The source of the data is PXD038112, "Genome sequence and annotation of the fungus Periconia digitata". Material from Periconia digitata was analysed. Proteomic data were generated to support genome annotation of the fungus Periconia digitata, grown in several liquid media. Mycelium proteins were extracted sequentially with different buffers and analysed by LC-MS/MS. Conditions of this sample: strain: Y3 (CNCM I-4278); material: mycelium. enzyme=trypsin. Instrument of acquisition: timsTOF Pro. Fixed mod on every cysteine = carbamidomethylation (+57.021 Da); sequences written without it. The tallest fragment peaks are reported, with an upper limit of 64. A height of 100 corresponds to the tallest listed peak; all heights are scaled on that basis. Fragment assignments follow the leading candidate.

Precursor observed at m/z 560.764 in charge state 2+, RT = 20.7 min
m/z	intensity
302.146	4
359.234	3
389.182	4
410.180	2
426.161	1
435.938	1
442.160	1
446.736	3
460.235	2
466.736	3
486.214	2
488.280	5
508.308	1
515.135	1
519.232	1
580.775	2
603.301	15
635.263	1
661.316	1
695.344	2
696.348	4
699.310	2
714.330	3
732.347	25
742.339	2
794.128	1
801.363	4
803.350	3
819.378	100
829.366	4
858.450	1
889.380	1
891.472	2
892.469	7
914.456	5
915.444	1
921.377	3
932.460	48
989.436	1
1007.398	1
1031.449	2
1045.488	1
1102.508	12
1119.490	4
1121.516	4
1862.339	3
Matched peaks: y3+ +IAR (359.234), y4+ +E (488.280), y5+ +D (603.301), y6+ +E (732.347), y7+ +S (819.378), y8+ +L (932.460), y8++ (466.736), b4+ (389.182), y6-H2O+ (714.330), y7-H2O+ (801.363), y8-H2O+ (914.456), y8-NH3+ (915.444), y9-H2O+ (1045.488)
Proposed peptide: GMLSEDEIAR (confidence 99%)
Modifications: none | Matched intensity: 72% | Backbone bonds with an ion: 6 of 9 | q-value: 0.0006 | From protein: Mediator of RNA polymerase II transcription subunit 8 (MED8, A0A9W4XMB7) | Residues: 172-181 | Neutral mass: 1119.513 Da